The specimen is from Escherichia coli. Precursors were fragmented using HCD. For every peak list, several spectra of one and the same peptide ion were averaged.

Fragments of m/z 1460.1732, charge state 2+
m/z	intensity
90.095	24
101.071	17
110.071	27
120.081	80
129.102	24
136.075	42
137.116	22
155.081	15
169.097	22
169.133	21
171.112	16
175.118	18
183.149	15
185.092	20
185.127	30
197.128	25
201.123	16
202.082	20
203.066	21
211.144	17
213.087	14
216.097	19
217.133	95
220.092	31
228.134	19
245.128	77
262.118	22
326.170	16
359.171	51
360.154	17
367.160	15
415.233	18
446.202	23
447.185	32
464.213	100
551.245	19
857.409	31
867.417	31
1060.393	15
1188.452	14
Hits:
1. YATDDNNHEGALNVIQAVLDNTSPFNS 60%
2. anything else 40%
Peak labels: 220.092 -> y2, 367.160 -> y3, 464.213 -> y4, 551.245 -> y5, 1060.393 -> b9, 1188.452 -> b11, 202.082 -> y2-H2O, 203.066 -> y2-NH3, 446.202 -> y4-H2O, 447.185 -> y4-NH3, 359.171 -> PFN internal, 101.071 -> Imm-Q, 110.071 -> Imm-H, 120.081 -> Imm-F, 136.075 -> Imm-Y